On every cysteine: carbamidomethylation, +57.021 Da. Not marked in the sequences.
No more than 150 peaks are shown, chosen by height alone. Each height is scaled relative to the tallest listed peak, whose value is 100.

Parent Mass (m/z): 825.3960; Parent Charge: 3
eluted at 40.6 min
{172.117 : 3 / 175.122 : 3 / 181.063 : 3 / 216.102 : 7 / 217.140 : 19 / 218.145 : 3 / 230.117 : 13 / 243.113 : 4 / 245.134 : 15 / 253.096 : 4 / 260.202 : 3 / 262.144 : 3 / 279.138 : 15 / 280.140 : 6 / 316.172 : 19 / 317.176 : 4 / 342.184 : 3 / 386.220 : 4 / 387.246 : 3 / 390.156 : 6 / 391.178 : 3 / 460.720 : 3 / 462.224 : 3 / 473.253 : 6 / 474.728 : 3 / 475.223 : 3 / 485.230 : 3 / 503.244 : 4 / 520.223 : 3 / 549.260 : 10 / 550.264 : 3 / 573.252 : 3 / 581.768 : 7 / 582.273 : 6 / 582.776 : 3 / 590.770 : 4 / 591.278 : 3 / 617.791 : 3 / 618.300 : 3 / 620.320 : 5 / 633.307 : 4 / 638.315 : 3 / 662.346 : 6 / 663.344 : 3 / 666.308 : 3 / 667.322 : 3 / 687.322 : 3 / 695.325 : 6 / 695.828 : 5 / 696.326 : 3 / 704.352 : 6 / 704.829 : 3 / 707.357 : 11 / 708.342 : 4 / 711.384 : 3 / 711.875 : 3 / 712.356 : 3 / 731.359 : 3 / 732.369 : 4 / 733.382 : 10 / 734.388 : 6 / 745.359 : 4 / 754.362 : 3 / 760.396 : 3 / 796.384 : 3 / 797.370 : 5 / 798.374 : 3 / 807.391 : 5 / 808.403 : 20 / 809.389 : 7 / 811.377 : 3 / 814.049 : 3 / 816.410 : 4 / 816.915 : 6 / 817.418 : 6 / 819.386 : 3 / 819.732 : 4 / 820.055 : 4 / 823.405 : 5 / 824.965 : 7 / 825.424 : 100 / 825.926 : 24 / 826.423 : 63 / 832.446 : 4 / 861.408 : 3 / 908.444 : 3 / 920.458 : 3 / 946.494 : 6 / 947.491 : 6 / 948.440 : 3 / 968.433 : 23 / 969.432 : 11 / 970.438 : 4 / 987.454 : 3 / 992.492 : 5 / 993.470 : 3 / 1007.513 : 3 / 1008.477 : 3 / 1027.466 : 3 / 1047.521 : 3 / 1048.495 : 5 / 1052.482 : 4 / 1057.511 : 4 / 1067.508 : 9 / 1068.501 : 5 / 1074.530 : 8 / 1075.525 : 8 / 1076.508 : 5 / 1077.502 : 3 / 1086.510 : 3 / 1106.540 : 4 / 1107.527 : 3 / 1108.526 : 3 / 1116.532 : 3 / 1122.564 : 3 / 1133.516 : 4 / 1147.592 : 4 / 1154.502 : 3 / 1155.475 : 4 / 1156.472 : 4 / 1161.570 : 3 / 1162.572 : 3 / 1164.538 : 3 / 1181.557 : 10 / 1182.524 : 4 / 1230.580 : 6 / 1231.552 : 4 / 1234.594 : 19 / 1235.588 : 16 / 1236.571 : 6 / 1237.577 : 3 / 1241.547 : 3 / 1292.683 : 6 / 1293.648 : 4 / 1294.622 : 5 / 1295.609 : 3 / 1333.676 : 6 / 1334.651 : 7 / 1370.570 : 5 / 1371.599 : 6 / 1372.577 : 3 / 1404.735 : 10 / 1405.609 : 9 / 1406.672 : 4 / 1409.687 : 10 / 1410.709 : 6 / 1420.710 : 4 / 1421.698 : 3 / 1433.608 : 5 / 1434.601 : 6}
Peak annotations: 968.433 (y9), 808.403 (y8), 969.432 (y9 M+1), 707.357 (y7), 1409.687 (y13), 1181.557 (y11), 1067.508 (y10), 581.768 (b10-18(2+)), 216.102 (a2), 473.253 (y5), 582.273 (b10-18(2+) M+1), 695.325 (b12-18(2+)), 695.828 (b12-18(2+) M+1), 620.320 (y6), 1294.622 (y12), 1048.495 (b9-17), 823.405 (y15(2+)), 386.220 (y4), 745.359 (b13-17(2+)), 590.770 (b10(2+)), 970.438 (y9 M+2), 1293.648 (b11), 819.732 (precursor-17(3+)), 175.122 (y1), 811.377 (b7-18), 948.440 (b8-18), 819.386 (precursor-18(3+)), 696.326 (b12-18(2+) M+2), 1164.538 (y21-17(2+)), 474.728 (b8-18(2+)), 1107.527 (y20-17(2+)), 582.776 (b10-18(2+) M+2), 638.315 (b11-18(2+))
Peptide: ENKDDLNHVDLNVCTSFSGPGR
Estimated probability: 99%
Monoisotopic mass: 2473.1292 Da; Matched intensity: 21%; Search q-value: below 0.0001; From protein: CD109 antigen (CD109, Q6YHK3); Protein positions: 1289-1310; Taxon: Homo sapiens; Residues the ladder does not order: E1-N7, H8-V9, G19-G21
Likely co-fragmented peptide: MIAVCQNVALSAEDK (2+, m/z 824.92): 245.134 (b2), 262.144 (y2), 316.172 (b3), 462.224 (y4), 549.260 (y5), 662.346 (y6), 733.382 (y7), 832.446 (y8), 946.494 (y9), 1234.594 (y11)

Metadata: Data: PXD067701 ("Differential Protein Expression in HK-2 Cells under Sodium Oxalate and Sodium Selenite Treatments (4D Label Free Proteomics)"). Organism(s): Homo sapiens. Recorded for this sample: strain: HK-2; material: cells; treatment: sodium oxalate. Proteins were cut into peptides with trypsin. Tandem mass spectra were obtained on Q Exactive by means of HCD fragmentation.